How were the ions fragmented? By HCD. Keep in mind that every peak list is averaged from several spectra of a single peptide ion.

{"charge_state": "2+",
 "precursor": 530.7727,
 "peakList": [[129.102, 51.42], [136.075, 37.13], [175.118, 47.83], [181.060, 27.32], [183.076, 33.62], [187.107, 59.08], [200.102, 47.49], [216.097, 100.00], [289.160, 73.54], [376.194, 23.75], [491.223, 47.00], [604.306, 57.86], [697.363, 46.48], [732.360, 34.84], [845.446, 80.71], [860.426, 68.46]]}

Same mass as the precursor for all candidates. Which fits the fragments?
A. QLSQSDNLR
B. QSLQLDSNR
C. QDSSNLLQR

Candidate B. Matched b and y ions stand at 3 for A, 8 for B and 1 for C.

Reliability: very high, 99%
Identified fragments: y1 175.118 | b2 216.097 | y2 289.160 | y3 376.194 | y4 491.223 | y5 604.306 | y6 732.360 | y7 845.446